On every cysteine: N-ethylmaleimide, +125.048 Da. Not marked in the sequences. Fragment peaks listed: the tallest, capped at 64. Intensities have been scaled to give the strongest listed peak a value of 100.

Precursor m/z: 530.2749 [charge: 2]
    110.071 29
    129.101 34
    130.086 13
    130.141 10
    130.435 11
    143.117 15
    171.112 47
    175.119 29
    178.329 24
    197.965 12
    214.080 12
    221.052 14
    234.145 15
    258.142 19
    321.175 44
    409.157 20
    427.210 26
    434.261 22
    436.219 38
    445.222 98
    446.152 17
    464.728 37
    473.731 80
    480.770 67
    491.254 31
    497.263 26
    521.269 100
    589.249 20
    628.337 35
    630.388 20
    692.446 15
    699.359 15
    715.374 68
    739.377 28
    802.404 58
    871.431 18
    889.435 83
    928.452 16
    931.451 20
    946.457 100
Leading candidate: LGSSSGHLSSK
Assignment confidence: almost certain, 99%
Competing matches: n/a
Precursor mass error: -0.4 ppm
Explained intensity: 72%
Cleavages seen: 8 of 10
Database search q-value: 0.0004
Observed mass: 1058.535 Da
Specificity: one end was not made by the enzyme
Order not fixed by the main ion series: G6-H7, S10-K11
Marked peaks:
| m/z | ion |
|---|---|
| 521.269 | prec-H2O++ |
| 946.457 | y10+ |
| 445.222 | y9++ |
| 889.435 | y9+ |
| 473.731 | y10++ |
| 715.374 | y7+ |
| 802.404 | y8+ |
| 171.112 | b2+ |
| 321.175 | y3+ |
| 436.219 | y9-H2O++ |
| 464.728 | y10-H2O++ |
| 628.337 | y6+ |
| 129.101 | y1-H2O+ |
| 110.071 | imm. H |
| 739.377 | b8+ |
| 434.261 | y4+ |
| 258.142 | b3+ |
| 871.431 | y9-H2O+ |
| 928.452 | y10-H2O+ |
| 143.117 | a2+ |
| 234.145 | y2+ |
| 130.086 | y1-NH3+ |

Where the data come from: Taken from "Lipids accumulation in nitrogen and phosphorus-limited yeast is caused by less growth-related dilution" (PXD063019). The study covers Yarrowia lipolytica and Rhodotorula toruloides. Digest: trypsin. Fragmented by HCD.